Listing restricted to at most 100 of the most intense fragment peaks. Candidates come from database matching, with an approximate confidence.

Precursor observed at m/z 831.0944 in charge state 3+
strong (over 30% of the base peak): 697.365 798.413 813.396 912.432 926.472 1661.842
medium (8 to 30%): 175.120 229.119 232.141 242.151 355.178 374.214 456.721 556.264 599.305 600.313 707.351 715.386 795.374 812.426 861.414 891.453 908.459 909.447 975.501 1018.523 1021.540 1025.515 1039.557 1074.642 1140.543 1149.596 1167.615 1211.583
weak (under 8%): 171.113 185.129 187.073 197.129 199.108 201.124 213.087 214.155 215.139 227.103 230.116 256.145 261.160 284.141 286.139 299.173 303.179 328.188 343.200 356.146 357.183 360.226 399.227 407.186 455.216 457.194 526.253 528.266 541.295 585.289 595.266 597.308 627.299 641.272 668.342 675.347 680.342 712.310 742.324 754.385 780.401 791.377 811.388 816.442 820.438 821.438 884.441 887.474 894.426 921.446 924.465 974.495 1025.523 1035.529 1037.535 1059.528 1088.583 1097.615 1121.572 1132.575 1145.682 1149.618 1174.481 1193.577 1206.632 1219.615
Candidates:
1) TPEEVADAVLDALQLQTPPEAGAR, probability 0.99
PTMs: none
Molecular formula: C107H175N29O39
Error: +0.5 ppm
Share of listed intensity explained: 55%
Bond coverage: 18 of 23
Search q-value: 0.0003
From protein: Shikimate kinase (aroK, A0ABY3ZAC2)
Location: 154-177
Species: Streptomyces rimosus
Measured neutral mass: 2490.261 Da
Stretches of unproven order: T1-P2, A8-V9, P19-E20, G22-A23
Matched peaks: y7 (697.365), y8 (798.413), y9 (926.472), b9 (912.432), y10 (1039.557), b11 (1140.543), b12 (1211.583), b10 (1025.515), y11 (1167.615), y6 (600.313), internal EV (229.119), a6 (599.305), y9-NH3 (909.447), internal LQ (242.151), y1 (175.120), b5 (556.264), y11-H2O (1149.596), y9-H2O (908.459), y4 (374.214), y10-H2O (1021.540), b7 (742.324), y7-NH3 (680.342), b4 (457.194), b9-H2O (894.426), internal PEEV (455.216), b6 (627.299), a2 (171.113), b12-H2O (1193.577), internal VLD (328.188), internal VAD (286.139), internal PEE (356.146), b2 (199.108), internal AL (185.129), internal EV-CO (201.124), a5 (528.266), internal LQT (343.200), a9 (884.441), internal PEEVA (526.253), internal LQ-CO (214.155), internal DAVL (399.227), internal AD (187.073), y3 (303.179), internal PE (227.103), internal QT (230.116), y8-H2O (780.401)

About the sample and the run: organism=Streptomyces rimosus subsp. rimosus. Sample details: material: cells. Proteolysis was carried out with trypsin. MS used: Q Exactive HF. The peak lists were processed by MaxQuant, which moves fragments of known charge to their 1+ m/z.